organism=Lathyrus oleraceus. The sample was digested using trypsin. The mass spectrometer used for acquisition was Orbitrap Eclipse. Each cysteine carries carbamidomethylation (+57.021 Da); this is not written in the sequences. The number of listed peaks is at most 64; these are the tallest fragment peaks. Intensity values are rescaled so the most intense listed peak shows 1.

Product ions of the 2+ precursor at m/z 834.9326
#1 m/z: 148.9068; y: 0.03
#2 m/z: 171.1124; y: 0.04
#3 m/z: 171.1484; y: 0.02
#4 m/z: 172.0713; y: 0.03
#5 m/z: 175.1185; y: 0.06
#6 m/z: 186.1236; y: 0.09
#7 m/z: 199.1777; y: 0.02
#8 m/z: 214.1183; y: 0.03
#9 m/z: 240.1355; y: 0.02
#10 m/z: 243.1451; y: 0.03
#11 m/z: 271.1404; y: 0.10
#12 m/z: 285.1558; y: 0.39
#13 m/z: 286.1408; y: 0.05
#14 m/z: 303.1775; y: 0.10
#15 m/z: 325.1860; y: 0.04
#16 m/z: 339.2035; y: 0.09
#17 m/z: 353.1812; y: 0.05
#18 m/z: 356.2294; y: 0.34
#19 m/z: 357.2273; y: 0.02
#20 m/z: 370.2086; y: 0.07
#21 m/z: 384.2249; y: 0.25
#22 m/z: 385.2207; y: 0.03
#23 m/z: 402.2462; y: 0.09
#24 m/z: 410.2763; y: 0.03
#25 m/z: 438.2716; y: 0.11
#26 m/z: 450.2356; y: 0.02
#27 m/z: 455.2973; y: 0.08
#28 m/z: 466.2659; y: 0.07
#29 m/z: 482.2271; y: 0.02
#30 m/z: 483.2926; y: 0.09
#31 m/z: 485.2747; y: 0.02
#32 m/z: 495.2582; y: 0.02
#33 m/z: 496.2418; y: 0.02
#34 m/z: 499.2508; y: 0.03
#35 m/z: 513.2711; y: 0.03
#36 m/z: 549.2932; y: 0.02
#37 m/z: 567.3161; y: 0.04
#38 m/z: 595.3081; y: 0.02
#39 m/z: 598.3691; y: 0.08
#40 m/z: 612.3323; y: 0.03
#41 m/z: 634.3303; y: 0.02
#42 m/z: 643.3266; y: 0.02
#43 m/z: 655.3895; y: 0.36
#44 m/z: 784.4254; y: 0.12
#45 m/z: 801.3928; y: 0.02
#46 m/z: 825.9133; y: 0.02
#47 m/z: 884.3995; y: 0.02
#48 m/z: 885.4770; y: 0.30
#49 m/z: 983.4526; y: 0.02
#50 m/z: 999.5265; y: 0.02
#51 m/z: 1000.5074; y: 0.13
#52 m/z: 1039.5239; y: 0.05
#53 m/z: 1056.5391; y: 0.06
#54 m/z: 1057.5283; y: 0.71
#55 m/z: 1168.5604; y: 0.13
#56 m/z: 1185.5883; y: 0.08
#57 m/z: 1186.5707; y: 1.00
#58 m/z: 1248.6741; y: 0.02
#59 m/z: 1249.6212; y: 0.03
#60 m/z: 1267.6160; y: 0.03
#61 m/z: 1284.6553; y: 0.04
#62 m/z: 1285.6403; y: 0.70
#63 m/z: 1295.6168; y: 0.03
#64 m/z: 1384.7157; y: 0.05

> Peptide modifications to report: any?
Yes, it carries deamidation on N8.

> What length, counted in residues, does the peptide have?
16 residues long.

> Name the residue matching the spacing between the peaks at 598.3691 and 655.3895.
Peak-to-peak difference 57.0204; matches glycine (G), residue mass 57.0215.

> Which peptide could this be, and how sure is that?
LGNVVEGN(+0.98)TEGPVVQR [99%]

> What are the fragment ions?
m/z 175.1185: y1 +R
m/z 303.1775: y2 +Q
m/z 402.2462: y3 +V
m/z 598.3691: y5 +PV
m/z 655.3895: y6 +G
m/z 784.4254: y7 +E
m/z 885.4770: y8 +T
m/z 1000.5074: y9 +N(+0.98)
m/z 1057.5283: y10 +G
m/z 1186.5707: y11 +E
m/z 1285.6403: y12 +V
m/z 643.3266: y12^2
m/z 1384.7157: y13 +V
m/z 171.1124: b2 +LG
m/z 285.1558: b3 +N
m/z 384.2249: b4 +V
m/z 483.2926: b5 +V
m/z 612.3323: b6 +E
m/z 1267.6160: b13
m/z 385.2207: y3-NH3
m/z 1039.5239: y10-H2O
m/z 466.2659: b5-NH3
m/z 595.3081: b6-NH3
m/z 356.2294: a4
m/z 455.2973: a5
m/z 172.0713: internal GN
m/z 186.1236: internal NV-CO
m/z 214.1183: internal NV
m/z 271.1404: internal GNV
m/z 286.1408: internal VEG
m/z 370.2086: internal GNVV

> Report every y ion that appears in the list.
y1, y2, y3, y5, y6, y7, y8, y9, y10, y11, y12 and y13.

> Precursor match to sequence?
Error +1.7 ppm vs. calculated m/z 834.9312.

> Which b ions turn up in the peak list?
b2, b3, b4, b5, b6 and b13.